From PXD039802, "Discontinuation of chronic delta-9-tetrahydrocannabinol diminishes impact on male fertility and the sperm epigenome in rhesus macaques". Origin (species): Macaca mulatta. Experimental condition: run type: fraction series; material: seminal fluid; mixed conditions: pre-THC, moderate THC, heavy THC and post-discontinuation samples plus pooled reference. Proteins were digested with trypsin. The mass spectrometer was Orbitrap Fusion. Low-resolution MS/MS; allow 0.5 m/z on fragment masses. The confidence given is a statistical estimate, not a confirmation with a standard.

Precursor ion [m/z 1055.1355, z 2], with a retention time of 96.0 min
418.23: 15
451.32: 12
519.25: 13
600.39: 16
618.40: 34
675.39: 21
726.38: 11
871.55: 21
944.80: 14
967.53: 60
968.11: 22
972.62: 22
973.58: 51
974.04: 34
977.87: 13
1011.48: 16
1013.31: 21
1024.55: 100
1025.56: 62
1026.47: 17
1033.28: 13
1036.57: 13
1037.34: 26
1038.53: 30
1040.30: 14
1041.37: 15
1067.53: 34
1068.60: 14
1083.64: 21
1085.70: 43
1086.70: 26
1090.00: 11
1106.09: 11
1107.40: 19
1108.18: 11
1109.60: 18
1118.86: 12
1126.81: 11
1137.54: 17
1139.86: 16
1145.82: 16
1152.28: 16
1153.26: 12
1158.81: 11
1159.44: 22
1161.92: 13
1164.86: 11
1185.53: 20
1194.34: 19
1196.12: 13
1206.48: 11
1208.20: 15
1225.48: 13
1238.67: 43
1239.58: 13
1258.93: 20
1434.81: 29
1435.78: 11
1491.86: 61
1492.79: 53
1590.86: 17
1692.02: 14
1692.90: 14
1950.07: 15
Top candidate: [+304.2071]-LTVGPVTLPSNFQK[+304.2071] (confidence 0.99)
Modifications: a TMTpro tag on the N-terminus and a TMTpro tag on K14 | Formula: C85[13C]14H163N19[15N]4O26 | Monoisotopic mass: 2108.2491 Da | Precursor mass error: +3.5 ppm | Matched intensity: 47% | Cleavages seen: 9 of 13 | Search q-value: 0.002
Annotation: 418.23 [b1], 451.32 [y1], 519.25 [b2], 600.39 [b3-H2O], 618.40 [b3], 675.39 [b4], 726.38 [y3], 871.55 [b6], 972.62 [b7], 1024.55 [y6], 1025.56 [y6 iso1], 1085.70 [b8], 1086.70 [b8 iso1], 1137.54 [y7], 1238.67 [y8], 1239.58 [y8 iso1], 1434.81 [y10], 1435.78 [y10 iso1], 1491.86 [y11], 1492.79 [y11 iso1], 1590.86 [y12], 1692.02 [y13], 1692.90 [y13 iso1]